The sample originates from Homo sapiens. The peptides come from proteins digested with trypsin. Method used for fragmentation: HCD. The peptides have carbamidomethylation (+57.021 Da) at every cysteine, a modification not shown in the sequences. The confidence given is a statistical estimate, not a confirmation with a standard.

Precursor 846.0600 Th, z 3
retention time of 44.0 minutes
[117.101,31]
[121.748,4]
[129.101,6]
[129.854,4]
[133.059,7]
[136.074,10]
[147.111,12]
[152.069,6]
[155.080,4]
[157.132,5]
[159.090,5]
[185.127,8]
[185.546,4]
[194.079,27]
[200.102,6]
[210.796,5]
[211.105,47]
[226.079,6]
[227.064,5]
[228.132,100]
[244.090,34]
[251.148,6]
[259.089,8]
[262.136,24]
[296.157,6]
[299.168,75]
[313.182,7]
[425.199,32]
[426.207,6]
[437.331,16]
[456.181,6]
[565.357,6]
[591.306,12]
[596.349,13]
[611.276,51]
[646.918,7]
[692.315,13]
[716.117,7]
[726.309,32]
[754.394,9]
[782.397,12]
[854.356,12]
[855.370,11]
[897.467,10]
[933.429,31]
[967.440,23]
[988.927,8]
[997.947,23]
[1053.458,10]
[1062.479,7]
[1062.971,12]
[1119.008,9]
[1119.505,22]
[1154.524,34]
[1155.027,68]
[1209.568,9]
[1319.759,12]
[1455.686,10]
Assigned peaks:
129.101 → y1-H2O
136.074 → imm. Y
147.111 → y1
157.132 → internal-AL-CO
159.090 → imm. W
185.127 → internal-AL
200.102 → internal-QA
211.105 → b2-NH3
226.079 → internal-EN-H2O
228.132 → b2
244.090 → internal-EN
259.089 → internal-EE
262.136 → y2
299.168 → b3
313.182 → internal-QAL
425.199 → y3
611.276 → y4
854.356 → y6
933.429 → y15²⁺
967.440 → y7
997.947 → y16²⁺
1053.458 → y17-H2O²⁺
1119.008 → y18²⁺
1119.505 → y18²⁺ iso1
1154.524 → y19²⁺
1155.027 → y19²⁺ iso1
1209.568 → y9
Rank 1: VQALEEANNDLENKIQDWYDK with an M+1 precursor
Confidence in the match: high, 90%
PTMs: none; Elemental formula: C110H167N29O40; Calculated monoisotopic mass: 2534.1925 Da; Intensity explained: 68%; Measured neutral mass: 2535.158 Da (M+1 peak); Order not shown by the fragments: V1-Q2, L4-E5, A7-E12, N13-K14, Q16-D17